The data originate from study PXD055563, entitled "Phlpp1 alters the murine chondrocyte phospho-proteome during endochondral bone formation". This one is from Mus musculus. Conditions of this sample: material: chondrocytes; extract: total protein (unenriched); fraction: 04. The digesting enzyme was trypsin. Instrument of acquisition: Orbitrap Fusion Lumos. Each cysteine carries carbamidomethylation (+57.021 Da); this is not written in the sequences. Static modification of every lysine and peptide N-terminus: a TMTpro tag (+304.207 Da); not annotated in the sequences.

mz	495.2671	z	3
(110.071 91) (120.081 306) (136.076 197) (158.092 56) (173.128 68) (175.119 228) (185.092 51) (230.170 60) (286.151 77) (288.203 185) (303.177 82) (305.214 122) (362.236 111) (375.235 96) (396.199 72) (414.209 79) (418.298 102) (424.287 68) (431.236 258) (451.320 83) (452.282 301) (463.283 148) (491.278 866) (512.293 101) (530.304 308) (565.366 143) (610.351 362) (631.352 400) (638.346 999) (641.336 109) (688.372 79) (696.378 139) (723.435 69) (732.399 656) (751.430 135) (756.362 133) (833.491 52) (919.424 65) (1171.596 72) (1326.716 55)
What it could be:
1. FLYN[Deamidated]EHTVR 99%
Mods: deamidation on N4
Elemental formula: C62[13C]7H103N15[15N]2O19
Calculated mass: 1482.7792 Da
Precursor mass error: +0.2 ppm
Matched intensity: 27%
Protein match: Isoleucine--tRNA ligase, cytoplasmic (Iars1, Q8BU30)
Measured neutral mass: 1482.779 Da
Residues the ladder does not order: T7-V8
Ion assignments:
(110.071 91)[immonium H] (120.081 306)[immonium F] (136.076 197)[immonium Y] (158.092 56)[y1-NH3] (173.128 68)[unassigned] (175.119 228)[y1] (185.092 51)[unassigned] (230.170 60)[unassigned] (286.151 77)[unassigned] (288.203 185)[unassigned] (303.177 82)[unassigned] (305.214 122)[whole tag] (362.236 111)[unassigned] (375.235 96)[y3] (396.199 72)[unassigned] (414.209 79)[unassigned] (418.298 102)[unassigned] (424.287 68)[a1] (431.236 258)[unassigned] (451.320 83)[unassigned] (452.282 301)[b1] (463.283 148)[unassigned] (491.278 866)[unassigned] (512.293 101)[y4] (530.304 308)[unassigned] (565.366 143)[b2] (610.351 362)[unassigned] (631.352 400)[unassigned] (638.346 999)[unassigned] (641.336 109)[y5] (688.372 79)[unassigned] (696.378 139)[unassigned] (723.435 69)[unassigned] (732.399 656)[unassigned] (751.430 135)[unassigned] (756.362 133)[y6] (833.491 52)[unassigned] (919.424 65)[y7] (1171.596 72)[unassigned] (1326.716 55)[unassigned]